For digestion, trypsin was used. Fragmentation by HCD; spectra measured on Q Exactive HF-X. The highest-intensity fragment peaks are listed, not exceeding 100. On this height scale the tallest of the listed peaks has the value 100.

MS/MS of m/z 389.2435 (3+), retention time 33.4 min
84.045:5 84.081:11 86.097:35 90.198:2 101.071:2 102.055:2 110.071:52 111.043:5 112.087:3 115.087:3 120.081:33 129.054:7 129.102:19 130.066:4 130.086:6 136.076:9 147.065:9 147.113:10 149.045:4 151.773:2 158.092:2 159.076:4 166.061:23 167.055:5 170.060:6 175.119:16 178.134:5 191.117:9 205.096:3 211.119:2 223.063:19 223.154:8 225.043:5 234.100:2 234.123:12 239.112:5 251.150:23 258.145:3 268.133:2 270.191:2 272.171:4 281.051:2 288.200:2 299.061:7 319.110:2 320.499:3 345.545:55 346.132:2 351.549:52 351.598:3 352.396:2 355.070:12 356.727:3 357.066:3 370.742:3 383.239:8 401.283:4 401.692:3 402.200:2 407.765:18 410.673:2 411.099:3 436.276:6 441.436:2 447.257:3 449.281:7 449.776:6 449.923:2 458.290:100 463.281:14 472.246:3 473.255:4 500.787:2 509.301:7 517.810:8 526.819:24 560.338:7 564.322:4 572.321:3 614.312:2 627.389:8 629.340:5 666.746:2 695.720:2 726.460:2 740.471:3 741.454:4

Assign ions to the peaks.
immonium L/I	86.097
immonium H	110.071
immonium R-NH3	112.087
y1-NH3	158.092
TG internal	159.076
y1	175.119
HT-CO internal	211.119
a2	223.154
HT internal	239.112
b2	251.150
GLS internal	258.145
y2-H2O	270.191
y2	288.200
y9+++	351.549
y6-NH3++	370.742
parent-H2O+++	383.239
y3	401.283
y7++	407.765
y8-H2O++	449.281
y8-NH3++	449.776
y8++	458.290
y9-H2O++	517.810
y9++	526.819
y5-NH3	627.389
y6-NH3	740.471

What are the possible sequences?
IHTGLSRILR (99%)